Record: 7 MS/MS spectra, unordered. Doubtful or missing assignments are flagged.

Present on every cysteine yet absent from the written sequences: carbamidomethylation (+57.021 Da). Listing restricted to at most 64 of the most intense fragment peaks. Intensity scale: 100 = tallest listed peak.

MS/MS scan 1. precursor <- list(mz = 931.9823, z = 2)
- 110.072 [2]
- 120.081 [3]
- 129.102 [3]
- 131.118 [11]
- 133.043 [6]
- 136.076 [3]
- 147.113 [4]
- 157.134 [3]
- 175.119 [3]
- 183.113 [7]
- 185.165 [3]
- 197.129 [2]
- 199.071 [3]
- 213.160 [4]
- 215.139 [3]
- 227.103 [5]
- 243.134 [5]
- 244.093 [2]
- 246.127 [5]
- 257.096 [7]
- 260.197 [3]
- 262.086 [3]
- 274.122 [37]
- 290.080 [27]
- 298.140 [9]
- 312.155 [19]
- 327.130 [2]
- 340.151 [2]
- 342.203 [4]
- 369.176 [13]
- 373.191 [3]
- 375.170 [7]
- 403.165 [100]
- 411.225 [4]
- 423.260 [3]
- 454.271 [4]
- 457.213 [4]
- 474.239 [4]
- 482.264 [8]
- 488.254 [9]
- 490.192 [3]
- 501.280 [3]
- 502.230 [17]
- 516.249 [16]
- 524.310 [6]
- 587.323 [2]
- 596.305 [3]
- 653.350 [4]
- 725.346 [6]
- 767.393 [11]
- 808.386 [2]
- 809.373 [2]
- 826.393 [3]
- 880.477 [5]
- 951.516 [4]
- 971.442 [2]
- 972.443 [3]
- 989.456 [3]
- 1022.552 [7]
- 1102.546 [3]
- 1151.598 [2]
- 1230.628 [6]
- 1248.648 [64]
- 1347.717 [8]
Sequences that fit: {"ICEIVPEAAINETYLK": "confident, 99%"}
Calculated mass: 1861.9496 Da | Precursor neutral mass: 1861.950 Da
Ions assigned:
129.102: y1-H2O
133.043: C(cam) immonium
136.076: Y immonium
147.113: y1
185.165: internal IV-CO
197.129: internal VP
213.160: internal IV
215.139: internal EI-CO
227.103: internal PE
243.134: internal EI
244.093: internal NE
246.127: a2
260.197: y2
262.086: internal CE-CO
274.122: b2
290.080: internal CE
298.140: internal PEA
342.203: internal EIV
369.176: internal PEAA
375.170: a3
403.165: b3
423.260: y3
482.264: internal PEAAI
488.254: a4
502.230: internal CEIV
516.249: b4
524.310: y4
596.305: internal PEAAIN
653.350: y5
767.393: y6
880.477: y7
951.516: y8
1022.552: y9
1151.598: y10
1230.628: y11-H2O
1248.648: y11
1347.717: y12

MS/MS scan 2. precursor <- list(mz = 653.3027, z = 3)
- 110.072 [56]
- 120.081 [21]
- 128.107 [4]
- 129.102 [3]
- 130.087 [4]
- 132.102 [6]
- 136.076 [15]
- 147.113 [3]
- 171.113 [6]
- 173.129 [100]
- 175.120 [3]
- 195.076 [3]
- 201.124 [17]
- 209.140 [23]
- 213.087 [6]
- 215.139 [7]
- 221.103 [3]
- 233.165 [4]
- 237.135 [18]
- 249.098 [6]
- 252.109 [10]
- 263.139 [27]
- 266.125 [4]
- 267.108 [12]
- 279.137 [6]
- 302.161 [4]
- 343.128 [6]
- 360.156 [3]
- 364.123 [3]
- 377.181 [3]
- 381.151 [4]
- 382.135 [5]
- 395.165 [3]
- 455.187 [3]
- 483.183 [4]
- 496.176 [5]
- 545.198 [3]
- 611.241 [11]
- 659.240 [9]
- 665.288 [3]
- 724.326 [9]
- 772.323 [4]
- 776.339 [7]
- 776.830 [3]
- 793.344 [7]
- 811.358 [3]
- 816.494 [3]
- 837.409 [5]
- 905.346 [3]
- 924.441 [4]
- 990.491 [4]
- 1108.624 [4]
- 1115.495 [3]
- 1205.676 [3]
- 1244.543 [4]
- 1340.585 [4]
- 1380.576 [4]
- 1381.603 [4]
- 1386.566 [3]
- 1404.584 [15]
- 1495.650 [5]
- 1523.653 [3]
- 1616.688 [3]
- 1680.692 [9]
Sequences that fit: {"SLTDEHQLLYDEHNPF": "leaning, 75%", "something unlisted": "doubtful, 25%"}
Precursor neutral mass: 1956.886 Da
Ions assigned:
110.072: H immonium
120.081: F immonium
136.076: Y immonium
173.129: a2
201.124: b2
215.139: internal LT
249.098: internal EH-H2O
252.109: internal HN
263.139: y2
266.125: internal HQ
267.108: internal EH
360.156: y3-NH3
364.123: internal DEH-H2O
377.181: y3
381.151: internal EHN
382.135: internal DEH
395.165: internal EHQ
483.183: internal TDEH
496.176: internal DEHN
545.198: internal YDEH
665.288: b6-H2O
793.344: b7-H2O
811.358: b7
924.441: b8

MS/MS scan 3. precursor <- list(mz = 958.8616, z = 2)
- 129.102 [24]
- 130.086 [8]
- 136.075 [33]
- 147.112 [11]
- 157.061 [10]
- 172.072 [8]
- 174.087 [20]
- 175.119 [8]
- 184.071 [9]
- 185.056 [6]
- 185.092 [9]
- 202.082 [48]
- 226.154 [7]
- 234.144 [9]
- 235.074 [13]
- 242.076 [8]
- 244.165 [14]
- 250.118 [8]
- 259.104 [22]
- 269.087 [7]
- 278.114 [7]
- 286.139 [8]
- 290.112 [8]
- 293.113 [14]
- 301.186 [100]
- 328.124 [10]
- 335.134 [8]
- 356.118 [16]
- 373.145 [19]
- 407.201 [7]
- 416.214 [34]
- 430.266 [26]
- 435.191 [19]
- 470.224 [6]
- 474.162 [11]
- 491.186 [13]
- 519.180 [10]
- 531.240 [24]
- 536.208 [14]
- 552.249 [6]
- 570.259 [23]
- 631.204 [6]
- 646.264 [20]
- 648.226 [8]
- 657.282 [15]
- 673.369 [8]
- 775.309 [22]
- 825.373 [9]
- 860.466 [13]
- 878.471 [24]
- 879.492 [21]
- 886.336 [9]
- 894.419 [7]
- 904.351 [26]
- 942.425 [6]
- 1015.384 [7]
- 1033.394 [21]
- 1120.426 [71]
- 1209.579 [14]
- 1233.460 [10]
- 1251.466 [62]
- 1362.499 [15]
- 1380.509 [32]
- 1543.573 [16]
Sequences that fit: {"NSGNYEMSEEEDDDGPK at M+1": "confident, 99%"}
Calculated mass: 1914.7061 Da | Precursor neutral mass: 1915.709 Da (M+1 peak)
Ions assigned:
129.102: y1-H2O
130.086: y1-NH3
136.075: Y immonium
147.112: y1
172.072: internal GN
174.087: a2
184.071: b2-H2O
185.056: b2-NH3
202.082: b2
226.154: y2-H2O
242.076: b3-NH3
244.165: y2
250.118: internal NY-CO
259.104: b3
278.114: internal NY
293.113: internal YE
301.186: y3
335.134: internal GNY
356.118: b4-NH3
373.145: b4
416.214: y4
519.180: b5-NH3
531.240: y5
536.208: b5
646.264: y6
648.226: b6-NH3
775.309: y7
886.336: y8-H2O
904.351: y8
1015.384: y9-H2O
1033.394: y9
1120.426: y10
1233.460: y11-H2O
1251.466: y11
1362.499: y12-H2O
1380.509: y12
1543.573: y13

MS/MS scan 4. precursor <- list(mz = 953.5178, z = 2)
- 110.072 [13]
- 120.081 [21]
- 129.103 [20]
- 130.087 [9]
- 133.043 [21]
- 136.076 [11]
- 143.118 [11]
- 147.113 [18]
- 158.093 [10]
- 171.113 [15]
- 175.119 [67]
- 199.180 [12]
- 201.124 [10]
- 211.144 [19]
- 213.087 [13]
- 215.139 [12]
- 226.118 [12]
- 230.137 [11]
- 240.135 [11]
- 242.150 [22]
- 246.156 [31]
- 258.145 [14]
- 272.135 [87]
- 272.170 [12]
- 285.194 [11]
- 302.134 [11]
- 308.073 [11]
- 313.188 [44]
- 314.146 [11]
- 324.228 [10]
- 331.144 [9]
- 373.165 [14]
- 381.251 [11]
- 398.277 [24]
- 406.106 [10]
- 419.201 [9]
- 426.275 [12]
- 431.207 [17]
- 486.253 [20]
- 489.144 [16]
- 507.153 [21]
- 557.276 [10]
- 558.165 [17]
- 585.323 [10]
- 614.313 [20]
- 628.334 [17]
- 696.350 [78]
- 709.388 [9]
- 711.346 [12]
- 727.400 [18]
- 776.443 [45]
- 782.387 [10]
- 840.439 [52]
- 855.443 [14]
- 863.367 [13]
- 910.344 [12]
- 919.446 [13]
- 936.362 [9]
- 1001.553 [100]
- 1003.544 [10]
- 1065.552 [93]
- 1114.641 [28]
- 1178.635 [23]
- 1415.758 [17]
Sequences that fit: {"AALGLSDVLPQPM(ox)QLAHK at M+1": "fairly confident, 85%", "something unlisted": "doubtful, 15%"}
Calculated mass: 1904.0190 Da | Protein match: Interferon-related developmental regulator 1 isoform X1 (LOC118280524, A0A2H1V9B4) | Precursor neutral mass: 1905.021 Da (M+1 peak)
Ions assigned:
110.072: H immonium
129.103: y1-H2O
130.087: y1-NH3
147.113: y1
240.135: internal GLS-H2O
242.150: internal ALG
258.145: internal GLS
285.194: a4
302.134: internal SDV
313.188: b4
398.277: a5
426.275: b5
557.276: internal PM(ox)QLA
628.334: b7
709.388: b8-H2O
711.346: internal PQPM(ox)QL
727.400: b8
776.443: y7-CH4SO
840.439: y7
1001.553: y9-CH4SO
1065.552: y9
1114.641: y10-CH4SO
1178.635: y10
1415.758: y13-CH4SO

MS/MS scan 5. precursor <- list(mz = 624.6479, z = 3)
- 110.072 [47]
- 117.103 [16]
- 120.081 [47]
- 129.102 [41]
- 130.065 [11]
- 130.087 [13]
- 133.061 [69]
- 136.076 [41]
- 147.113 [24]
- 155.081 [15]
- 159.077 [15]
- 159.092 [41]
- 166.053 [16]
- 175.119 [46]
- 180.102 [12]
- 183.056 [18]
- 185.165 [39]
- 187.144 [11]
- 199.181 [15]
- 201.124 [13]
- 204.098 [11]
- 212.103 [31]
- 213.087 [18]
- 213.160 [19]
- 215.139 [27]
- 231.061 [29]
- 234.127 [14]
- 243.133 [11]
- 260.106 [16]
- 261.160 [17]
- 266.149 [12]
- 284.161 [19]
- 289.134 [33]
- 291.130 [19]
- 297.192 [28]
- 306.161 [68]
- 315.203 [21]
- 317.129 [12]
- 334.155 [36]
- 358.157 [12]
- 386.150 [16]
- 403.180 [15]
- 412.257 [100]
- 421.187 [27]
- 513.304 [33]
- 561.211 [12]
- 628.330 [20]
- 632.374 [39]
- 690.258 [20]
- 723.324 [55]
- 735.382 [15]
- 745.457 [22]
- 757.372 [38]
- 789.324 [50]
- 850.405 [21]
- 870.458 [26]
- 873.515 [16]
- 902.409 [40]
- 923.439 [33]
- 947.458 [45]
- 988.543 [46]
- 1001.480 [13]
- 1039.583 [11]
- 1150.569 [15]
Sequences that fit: {"SDDKDEVIVIEDTPPAK at M+1": "confident, 99%"}
Calculated mass: 1869.9208 Da | Precursor neutral mass: 1870.922 Da (M+1 peak)
Ions assigned:
129.102: y1-H2O
130.087: y1-NH3
147.113: y1
201.124: y2-NH3
266.149: internal PPA
297.192: y3-H2O
315.203: y3
412.257: y4
513.304: y5
561.211: b5
628.330: y6
690.258: b6
757.372: y7
789.324: b7
870.458: y8
902.409: b8
1001.480: b9

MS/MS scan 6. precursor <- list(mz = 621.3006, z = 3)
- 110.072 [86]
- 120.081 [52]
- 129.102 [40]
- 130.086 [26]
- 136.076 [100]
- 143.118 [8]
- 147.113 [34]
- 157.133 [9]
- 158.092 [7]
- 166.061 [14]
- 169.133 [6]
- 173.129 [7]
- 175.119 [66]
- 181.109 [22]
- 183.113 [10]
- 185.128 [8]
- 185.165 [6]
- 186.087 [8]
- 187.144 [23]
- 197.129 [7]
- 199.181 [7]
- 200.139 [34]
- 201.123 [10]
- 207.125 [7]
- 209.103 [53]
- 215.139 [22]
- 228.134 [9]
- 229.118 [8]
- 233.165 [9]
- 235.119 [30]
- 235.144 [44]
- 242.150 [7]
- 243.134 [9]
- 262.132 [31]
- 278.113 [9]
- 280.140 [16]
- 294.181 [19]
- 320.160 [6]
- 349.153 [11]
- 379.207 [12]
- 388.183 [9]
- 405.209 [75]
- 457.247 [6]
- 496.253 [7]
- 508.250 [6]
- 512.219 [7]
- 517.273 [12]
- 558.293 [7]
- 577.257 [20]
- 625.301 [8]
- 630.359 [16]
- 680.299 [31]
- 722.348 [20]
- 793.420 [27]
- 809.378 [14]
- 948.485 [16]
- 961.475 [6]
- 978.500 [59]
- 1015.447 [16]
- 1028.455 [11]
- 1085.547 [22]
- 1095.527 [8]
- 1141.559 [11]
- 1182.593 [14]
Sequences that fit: {"HAAVEGDPHNYLTYFK": "confident, 99%"}
Calculated mass: 1860.8795 Da | Precursor neutral mass: 1860.880 Da | Cleavage: one end was not made by the enzyme
Ions assigned:
110.072: H immonium
120.081: F immonium
129.102: y1-H2O
130.086: y1-NH3
136.076: Y immonium
147.113: y1
181.109: a2
187.144: internal LT-CO
197.129: internal LT-H2O
201.123: internal VE-CO
207.125: internal PH-CO
209.103: b2
215.139: internal LT
229.118: internal VE
235.119: internal PH
242.150: internal AAV
262.132: b3-H2O
278.113: internal NY
280.140: b3
294.181: y2
379.207: b4
457.247: y3
508.250: b5
558.293: y4
680.299: b7
948.485: y7
1028.455: b10
1085.547: y8
1182.593: y9

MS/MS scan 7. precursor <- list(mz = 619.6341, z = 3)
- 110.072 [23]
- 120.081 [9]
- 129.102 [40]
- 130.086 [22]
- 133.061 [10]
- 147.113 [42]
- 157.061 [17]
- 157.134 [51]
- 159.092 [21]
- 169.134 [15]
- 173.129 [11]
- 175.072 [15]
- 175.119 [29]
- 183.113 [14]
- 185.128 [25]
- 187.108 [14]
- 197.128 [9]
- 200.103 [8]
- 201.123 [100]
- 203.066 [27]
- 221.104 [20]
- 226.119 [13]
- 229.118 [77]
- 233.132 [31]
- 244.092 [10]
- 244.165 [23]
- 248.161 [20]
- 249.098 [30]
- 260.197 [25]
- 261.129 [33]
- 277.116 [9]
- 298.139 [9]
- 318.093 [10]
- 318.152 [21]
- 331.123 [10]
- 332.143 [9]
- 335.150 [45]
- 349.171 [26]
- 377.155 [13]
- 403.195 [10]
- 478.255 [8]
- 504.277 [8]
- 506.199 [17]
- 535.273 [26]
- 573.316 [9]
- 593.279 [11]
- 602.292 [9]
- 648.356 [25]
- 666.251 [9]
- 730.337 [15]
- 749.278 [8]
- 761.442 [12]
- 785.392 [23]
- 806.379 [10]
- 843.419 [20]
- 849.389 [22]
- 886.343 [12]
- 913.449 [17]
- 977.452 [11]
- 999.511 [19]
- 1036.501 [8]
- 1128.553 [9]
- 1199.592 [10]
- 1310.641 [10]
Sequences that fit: {"VEVSN(deam)QAEGVLHDTETK": "fairly confident, 90%", "VEVSNQ(deam)AEGVLHDTETK": "doubtful, 5%"}
These differ only in where the modification sits.
Calculated mass: 1855.8800 Da | Precursor neutral mass: 1855.880 Da
Ions assigned (first sequence):
110.072: H immonium
129.102: y1-H2O
130.086: y1-NH3
147.113: y1
201.123: a2
229.118: b2
248.161: y2
331.123: internal SN(deam)Q
332.143: internal TET
478.255: y4
593.279: y5
730.337: y6
806.379: y15-NH3++
843.419: y7
999.511: y9
1128.553: y10
1199.592: y11

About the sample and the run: Species listed for the study: Spodoptera frugiperda and Trichoplusia ni. Protease: trypsin. These are deconvoluted peaks, so an ion of higher charge, the precursor included, can appear at its 1+ m/z.